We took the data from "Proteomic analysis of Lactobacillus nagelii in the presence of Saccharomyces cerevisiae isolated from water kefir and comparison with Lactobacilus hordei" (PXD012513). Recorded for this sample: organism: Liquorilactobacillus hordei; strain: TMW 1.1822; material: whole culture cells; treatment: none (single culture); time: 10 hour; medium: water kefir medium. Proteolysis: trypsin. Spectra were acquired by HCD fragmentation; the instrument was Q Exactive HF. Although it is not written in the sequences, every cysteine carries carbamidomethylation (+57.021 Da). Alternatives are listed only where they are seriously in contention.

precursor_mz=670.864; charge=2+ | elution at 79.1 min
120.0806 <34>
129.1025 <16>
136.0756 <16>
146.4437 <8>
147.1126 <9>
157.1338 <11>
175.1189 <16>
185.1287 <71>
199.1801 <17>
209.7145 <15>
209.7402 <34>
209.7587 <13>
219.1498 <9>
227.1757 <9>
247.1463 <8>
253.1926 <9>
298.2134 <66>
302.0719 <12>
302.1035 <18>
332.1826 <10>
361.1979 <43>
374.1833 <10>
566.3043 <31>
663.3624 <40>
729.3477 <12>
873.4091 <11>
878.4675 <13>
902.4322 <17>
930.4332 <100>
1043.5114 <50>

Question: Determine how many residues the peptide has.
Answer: 13 residues long.

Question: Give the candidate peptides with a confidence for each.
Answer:
  IAILGGSGSQFYK - 0.99

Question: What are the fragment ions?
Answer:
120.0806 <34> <immonium F>
129.1025 <16> <y1-H2O>
136.0756 <16> <immonium Y>
146.4437 <8> <unknown>
147.1126 <9> <y1>
157.1338 <11> <a2>
175.1189 <16> <unknown>
185.1287 <71> <b2>
199.1801 <17> <int. IL-CO>
209.7145 <15> <unknown>
209.7402 <34> <unknown>
209.7587 <13> <unknown>
219.1498 <9> <unknown>
227.1757 <9> <int. IL>
247.1463 <8> <unknown>
253.1926 <9> <unknown>
298.2134 <66> <b3>
302.0719 <12> <unknown>
302.1035 <18> <unknown>
332.1826 <10> <unknown>
361.1979 <43> <unknown>
374.1833 <10> <unknown>
566.3043 <31> <unknown>
663.3624 <40> <unknown>
729.3477 <12> <y6>
873.4091 <11> <y8>
878.4675 <13> <unknown>
902.4322 <17> <unknown>
930.4332 <100> <y9>
1043.5114 <50> <y10>

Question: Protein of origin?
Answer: GTP cyclohydrolase 1 type 2 homolog (BSQ49_06475, A0A3S6QU78, Liquorilactobacillus hordei), residues 284 to 296.

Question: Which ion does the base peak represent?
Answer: The ion y9 gives the peak at m/z 930.4332; it corresponds to the last 9 residues (GGSGSQFYK), charge 1+.

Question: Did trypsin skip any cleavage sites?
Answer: No site was missed.